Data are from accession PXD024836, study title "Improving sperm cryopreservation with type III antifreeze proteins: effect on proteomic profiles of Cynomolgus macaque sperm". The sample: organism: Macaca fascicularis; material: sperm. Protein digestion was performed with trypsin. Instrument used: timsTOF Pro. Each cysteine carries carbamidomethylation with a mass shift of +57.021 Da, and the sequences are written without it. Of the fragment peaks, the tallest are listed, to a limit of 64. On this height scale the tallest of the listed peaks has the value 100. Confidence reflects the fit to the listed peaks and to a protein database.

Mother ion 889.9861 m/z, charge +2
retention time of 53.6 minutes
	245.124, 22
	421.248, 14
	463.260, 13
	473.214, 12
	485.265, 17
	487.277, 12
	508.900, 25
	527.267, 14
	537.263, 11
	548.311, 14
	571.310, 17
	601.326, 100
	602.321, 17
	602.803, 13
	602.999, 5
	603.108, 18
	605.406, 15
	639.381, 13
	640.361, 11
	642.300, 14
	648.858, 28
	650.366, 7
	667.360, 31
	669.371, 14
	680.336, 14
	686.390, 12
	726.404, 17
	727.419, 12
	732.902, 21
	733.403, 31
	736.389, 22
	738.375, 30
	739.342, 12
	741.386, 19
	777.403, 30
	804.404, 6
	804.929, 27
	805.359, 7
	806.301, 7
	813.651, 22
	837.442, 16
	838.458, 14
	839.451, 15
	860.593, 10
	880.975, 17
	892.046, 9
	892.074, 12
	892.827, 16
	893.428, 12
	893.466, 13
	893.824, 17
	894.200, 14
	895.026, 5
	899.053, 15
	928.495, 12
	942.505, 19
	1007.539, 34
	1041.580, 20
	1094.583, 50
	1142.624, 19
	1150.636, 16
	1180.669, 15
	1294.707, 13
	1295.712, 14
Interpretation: GLGSGLSLSGIVHPELSR
Confidence in the match: uncertain
Could also be: GLGSGLSLSGLVHPELSR [uncertain]
I/L variants: identical fragment masses.
Labelled peaks for the first candidate: 245.124: y_2-NH3 | 485.265: b_6 | 601.326: y_5 | 667.360: b_8-H2O | 732.902: y_14 2+ | 733.403: y_14 2+ M+1 | 738.375: y_6 | 804.929: y_16 2+ | 837.442: y_7 | 880.975: prec-H2O 2+ | 942.505: b_11 | 1007.539: y_9 | 1041.580: b_12 | 1094.583: y_10 | 1294.707: y_12 | 1295.712: y_12 M+1